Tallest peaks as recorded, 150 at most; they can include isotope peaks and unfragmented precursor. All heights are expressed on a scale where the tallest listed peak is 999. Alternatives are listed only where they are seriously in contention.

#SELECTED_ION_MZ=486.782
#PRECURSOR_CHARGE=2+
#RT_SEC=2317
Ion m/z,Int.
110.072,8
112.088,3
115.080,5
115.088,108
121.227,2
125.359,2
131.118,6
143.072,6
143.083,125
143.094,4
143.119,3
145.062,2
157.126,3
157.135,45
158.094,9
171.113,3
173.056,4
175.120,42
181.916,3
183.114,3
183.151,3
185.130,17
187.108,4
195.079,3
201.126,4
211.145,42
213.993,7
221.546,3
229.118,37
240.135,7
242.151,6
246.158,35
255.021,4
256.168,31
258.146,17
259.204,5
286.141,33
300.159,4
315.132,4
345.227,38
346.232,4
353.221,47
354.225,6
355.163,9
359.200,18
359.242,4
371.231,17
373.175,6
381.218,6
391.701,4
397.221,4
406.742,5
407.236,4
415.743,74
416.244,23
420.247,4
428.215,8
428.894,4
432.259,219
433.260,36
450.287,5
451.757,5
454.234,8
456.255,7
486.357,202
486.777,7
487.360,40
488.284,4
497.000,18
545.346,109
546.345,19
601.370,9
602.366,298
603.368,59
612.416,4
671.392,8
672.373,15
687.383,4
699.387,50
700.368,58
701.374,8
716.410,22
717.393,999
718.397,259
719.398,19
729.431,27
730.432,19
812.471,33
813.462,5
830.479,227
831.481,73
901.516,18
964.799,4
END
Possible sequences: {"AALN[Deamidated]GLSVAR": "99%"}
Modified residues: deamidation on N4
Elemental formula: C41H73N13O14
Calculated monoisotopic mass: 971.5400 Da
Matched intensity: 84%
Measured neutral mass: 971.549 Da
Residues whose order the peaks leave open: none
Ion assignments:
m/z 717.393: y7
m/z 602.366: y6
m/z 718.397: y7+i
m/z 830.479: y8
m/z 432.259: y4
m/z 143.083: b2
m/z 545.346: y5
m/z 115.088: a2
m/z 415.743: y8^2
m/z 831.481: y8+i
m/z 603.368: y6+i
m/z 700.368: y7-17
m/z 699.387: y7-18
m/z 157.135: internal-AL-28
m/z 175.120: y1
m/z 345.227: y3
m/z 229.118: internal-LN[Deamidated]
m/z 433.260: y4+i
m/z 246.158: y2
m/z 812.471: y8-18
m/z 286.141: internal-LN[Deamidated]G
m/z 256.168: b3
m/z 416.244: y8^2+i
m/z 546.345: y5+i
m/z 719.398: y7+2i
m/z 901.516: y9
m/z 359.200: y7^2
m/z 185.130: internal-AL
m/z 258.146: internal-GLS
m/z 371.231: internal-LSVA
m/z 158.094: y1-17
m/z 428.215: b5
m/z 701.374: y7-17+i
m/z 240.135: internal-GLS-18
m/z 486.777: p^2
m/z 373.175: internal-N[Deamidated]GLS
m/z 406.742: y8-18^2
m/z 173.056: internal-N[Deamidated]G
m/z 201.126: internal-LS
m/z 300.159: internal-ALN[Deamidated]
m/z 187.108: internal-SV
m/z 346.232: y3+i
m/z 143.119: internal-GL-28
m/z 171.113: internal-GL
m/z 183.114: internal-LS-18
m/z 112.088: Imm-R-17
m/z 145.062: internal-N[Deamidated]G-28

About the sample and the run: The sample was sourced from Homo sapiens. Dissociation method: HCD.